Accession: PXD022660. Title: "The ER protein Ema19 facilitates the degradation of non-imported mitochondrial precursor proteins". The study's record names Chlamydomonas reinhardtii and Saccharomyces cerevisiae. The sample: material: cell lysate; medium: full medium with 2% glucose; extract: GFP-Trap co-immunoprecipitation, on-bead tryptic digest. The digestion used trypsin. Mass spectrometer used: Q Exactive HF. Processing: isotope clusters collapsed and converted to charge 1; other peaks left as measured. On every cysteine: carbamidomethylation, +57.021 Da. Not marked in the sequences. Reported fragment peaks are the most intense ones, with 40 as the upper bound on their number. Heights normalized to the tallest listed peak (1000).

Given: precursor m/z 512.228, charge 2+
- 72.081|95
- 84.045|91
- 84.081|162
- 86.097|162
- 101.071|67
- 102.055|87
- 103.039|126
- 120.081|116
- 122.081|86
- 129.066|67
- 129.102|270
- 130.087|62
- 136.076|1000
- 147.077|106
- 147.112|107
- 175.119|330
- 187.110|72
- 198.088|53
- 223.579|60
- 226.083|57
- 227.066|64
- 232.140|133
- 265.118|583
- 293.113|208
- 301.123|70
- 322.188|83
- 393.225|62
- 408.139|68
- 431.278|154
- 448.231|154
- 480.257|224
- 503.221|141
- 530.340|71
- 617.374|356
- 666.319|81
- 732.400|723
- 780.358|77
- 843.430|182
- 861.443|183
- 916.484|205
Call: QDNGESAFR
Confidence: almost certain
Alternatives: -
Mods: none
Backbone bonds with an ion: 6 of 8
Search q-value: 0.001
Observed mass: 1022.441 Da
Specificity: one end was not made by the enzyme
Order taken from the database: Q1-D2, G4-E5
Peak assignments: 175.119 y1; 480.257 y4; 503.221 p-H2O++; 120.081 imm(F); 84.045 imm(E-H2O); 102.055 imm(E); 322.188 y2; 666.319 y6; 780.358 y7; 101.071 a1; 227.066 b2-NH3; 393.225 y3; 226.083 b2-H2O